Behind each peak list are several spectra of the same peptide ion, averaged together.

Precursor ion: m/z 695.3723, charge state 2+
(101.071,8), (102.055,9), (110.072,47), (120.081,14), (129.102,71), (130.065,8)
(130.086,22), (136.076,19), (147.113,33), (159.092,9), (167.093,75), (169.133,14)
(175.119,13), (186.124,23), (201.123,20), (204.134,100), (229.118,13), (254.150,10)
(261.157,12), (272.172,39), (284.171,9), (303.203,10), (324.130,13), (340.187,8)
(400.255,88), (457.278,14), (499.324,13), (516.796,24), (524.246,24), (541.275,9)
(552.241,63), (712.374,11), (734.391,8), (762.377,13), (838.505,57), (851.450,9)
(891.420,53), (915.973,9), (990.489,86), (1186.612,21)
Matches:
1. DLEH[+57.0215]PIEVPVGK, 98%
Mods: carbamidomethylation on H4
Elemental formula: C62H100N16O20
Theoretical neutral mass: 1388.7300 Da
Bond coverage: 9 of 11
Stretches of unproven order: D1-L2, P5-I6
Explained peaks:
102.055 immonium E
110.072 immonium H
129.102 y1-H2O
130.086 y1-NH3
147.113 y1
186.124 y2-H2O
201.123 a2
204.134 y2
229.118 b2
254.150 internal-PVG
303.203 y3
324.130 internal-EH[+57.0215]
340.187 internal-PIE
400.255 y4
499.324 y5
516.796 y9++
524.246 a4
552.241 b4
734.391 a6
762.377 b6
838.505 y8
891.420 b7
990.489 b8
1186.612 b10

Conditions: The sample under study is from Escherichia coli. Fragmentation by HCD.